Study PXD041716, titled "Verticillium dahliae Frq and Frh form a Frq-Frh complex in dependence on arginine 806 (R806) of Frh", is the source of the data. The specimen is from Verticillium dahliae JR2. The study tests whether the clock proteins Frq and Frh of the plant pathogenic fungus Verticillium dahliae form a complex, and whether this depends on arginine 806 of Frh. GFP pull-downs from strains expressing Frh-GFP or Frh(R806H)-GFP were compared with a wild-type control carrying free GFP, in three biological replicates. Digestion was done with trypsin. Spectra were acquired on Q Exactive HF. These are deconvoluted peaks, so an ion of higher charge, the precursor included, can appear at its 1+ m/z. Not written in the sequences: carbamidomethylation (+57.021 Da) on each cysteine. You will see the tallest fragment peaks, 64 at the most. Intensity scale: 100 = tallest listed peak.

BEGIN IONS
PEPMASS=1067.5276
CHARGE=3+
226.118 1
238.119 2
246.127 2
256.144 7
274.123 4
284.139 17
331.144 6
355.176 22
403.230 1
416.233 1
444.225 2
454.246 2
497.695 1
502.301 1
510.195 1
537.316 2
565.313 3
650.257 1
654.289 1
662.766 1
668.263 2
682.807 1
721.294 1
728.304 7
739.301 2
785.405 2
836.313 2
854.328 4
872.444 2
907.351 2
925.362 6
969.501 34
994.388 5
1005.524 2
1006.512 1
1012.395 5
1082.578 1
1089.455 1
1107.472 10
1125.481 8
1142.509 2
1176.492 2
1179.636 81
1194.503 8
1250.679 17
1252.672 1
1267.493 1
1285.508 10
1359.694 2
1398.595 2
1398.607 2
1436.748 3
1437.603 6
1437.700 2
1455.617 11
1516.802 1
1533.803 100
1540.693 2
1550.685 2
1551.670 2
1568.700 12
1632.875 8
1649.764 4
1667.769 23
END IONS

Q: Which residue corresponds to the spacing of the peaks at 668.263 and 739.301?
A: The residue mass of alanine (A) is 71.037, which matches the gap of 71.038.

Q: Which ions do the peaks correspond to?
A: 1533.803 = y14; 1179.636 = y11; 969.501 = y9; 1667.769 = b17; 355.176 = int PWA; 1250.679 = y12; 284.139 = int PW; 1568.700 = b16; 1455.617 = b15; 1107.472 = b12-H2O; 1285.508 = b13; 1125.481 = b12; 1632.875 = y15; 256.144 = int PW-CO; 1437.603 = b15-H2O; 925.362 = b10; 331.144 = int CLG; 994.388 = b11-H2O; 1012.395 = b11; 1649.764 = b17-H2O; 854.328 = b9; 274.123 = int LC; 1436.748 = y13; 565.313 = int PWAPL; 454.246 = int VPWA; 872.444 = y8; 246.127 = int LC-CO; 739.301 = b8; 907.351 = b10-H2O; 1550.685 = b16-H2O; 1398.595 = b14; 668.263 = b7; 836.313 = b9-H2O; 444.225 = int LCLG; 502.301 = y4; 403.230 = y3; 650.257 = b7-H2O; 510.195 = b5; 1267.493 = b13-H2O; 497.695 = b11-H2O++; 721.294 = b8-H2O; 1082.578 = y10

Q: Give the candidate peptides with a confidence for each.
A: EGEGHSAADASLCLGIVPWAPLPSGPEVLDR
Estimated probability: 99%
Runners-up: n/a

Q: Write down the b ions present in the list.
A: b5, b7, b8, b9, b10, b11, b12, b13, b14, b15, b16 and b17.